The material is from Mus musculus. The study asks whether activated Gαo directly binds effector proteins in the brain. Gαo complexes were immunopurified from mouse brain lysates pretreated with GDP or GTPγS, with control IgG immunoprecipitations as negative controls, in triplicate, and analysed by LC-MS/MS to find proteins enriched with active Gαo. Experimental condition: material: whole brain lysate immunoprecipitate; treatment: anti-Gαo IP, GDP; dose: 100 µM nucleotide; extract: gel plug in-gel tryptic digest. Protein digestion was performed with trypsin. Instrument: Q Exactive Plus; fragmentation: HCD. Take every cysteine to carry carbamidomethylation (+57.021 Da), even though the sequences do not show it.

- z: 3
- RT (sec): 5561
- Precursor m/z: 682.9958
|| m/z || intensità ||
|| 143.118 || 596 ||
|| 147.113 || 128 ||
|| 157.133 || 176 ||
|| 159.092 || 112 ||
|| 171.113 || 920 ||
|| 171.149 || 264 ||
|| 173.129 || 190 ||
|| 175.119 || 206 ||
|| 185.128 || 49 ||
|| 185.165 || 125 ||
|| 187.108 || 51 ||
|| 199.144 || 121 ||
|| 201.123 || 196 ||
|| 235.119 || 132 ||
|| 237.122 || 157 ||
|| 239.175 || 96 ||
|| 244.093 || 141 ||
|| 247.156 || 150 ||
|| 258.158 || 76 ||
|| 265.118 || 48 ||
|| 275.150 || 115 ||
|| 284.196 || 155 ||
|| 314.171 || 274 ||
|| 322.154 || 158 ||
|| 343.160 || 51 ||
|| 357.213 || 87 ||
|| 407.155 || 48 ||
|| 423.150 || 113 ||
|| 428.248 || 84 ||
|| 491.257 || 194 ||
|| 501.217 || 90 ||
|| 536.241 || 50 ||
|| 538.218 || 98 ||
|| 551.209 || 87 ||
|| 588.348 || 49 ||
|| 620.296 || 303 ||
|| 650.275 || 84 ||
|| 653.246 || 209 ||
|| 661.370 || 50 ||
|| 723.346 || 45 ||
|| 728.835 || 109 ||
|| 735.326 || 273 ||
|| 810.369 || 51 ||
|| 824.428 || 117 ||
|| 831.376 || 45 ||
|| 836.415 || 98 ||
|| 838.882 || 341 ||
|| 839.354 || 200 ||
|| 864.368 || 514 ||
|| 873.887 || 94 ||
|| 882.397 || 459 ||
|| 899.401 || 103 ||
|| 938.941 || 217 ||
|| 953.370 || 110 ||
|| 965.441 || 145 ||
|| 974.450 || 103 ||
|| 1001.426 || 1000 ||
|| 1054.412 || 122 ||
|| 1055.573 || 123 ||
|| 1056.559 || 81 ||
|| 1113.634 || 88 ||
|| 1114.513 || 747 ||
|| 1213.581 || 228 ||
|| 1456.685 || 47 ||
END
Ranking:
* VALSGYDQVLHEDETTNR: 0.99
Modifications: none | Theoretical neutral mass: 2045.9654 Da | Intensity explained: 67% | Cleavages seen: 14 of 17 | Protein's organism: Mus musculus | Measured neutral mass: 2045.966 Da | Termini: one end was not made by the enzyme
Matched peaks:
143.12 a2
157.13 AL-28 internal
171.11 b2
173.13 LS-28 internal
175.12 y1
185.13 AL internal
201.12 LS internal
244.09 DQ internal
284.20 b3
343.16 DQV internal
407.16 YDQ internal
423.15 SGYD internal
428.25 b5
491.26 y4
501.22 y8^2+
620.30 y5
728.84 y12^2+
735.33 y6
810.37 y13^2+
838.88 y14^2+
864.37 y7
873.89 y15-17^2+
882.40 y15^2+
938.94 y16^2+
965.44 y17-18^2+
974.45 y17^2+
1001.43 y8
1114.51 y9
1213.58 y10